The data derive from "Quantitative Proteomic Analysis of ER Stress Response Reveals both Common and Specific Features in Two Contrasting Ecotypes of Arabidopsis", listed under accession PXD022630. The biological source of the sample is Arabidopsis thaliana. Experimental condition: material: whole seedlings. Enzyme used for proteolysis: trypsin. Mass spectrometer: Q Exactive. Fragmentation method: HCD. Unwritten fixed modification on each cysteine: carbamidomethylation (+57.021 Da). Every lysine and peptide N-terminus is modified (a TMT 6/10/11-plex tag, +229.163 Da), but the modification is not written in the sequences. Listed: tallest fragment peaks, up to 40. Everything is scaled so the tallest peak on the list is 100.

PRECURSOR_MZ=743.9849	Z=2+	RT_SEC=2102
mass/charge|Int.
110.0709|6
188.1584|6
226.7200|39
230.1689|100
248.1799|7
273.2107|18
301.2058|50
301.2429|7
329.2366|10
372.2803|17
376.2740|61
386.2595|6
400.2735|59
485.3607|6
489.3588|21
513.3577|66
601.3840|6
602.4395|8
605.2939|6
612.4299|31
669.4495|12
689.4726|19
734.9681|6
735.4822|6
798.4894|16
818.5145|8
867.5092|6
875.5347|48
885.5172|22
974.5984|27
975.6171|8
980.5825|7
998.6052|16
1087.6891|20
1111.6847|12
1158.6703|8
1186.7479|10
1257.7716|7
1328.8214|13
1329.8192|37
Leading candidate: AVLVGESLIK, 0.90
Mods: only the fixed ones
Chemical formula: C63[13C]8H125N13[15N]2O18
Explained intensity: 81%
Precursor neutral mass: 1485.955 Da
Stretches of unproven order: none
Annotation: 230.17 [tag ion] | 273.21 [a1] | 301.21 [b1] | 372.28 [a2] | 376.27 [y1] | 400.27 [b2] | 485.36 [a3] | 489.36 [y2] | 513.36 [b3] | 602.44 [y3] | 612.43 [b4] | 669.45 [b5] | 689.47 [y4] | 734.97 [prec-H2O++] | 735.48 [prec-H2O++ 13C] | 798.49 [b6] | 818.51 [y5] | 867.51 [b7-H2O] | 875.53 [y6] | 885.52 [b7] | 974.60 [y7] | 975.62 [y7 13C] | 980.58 [b8-H2O] | 998.61 [b8] | 1087.69 [y8] | 1111.68 [b9] | 1186.75 [y9]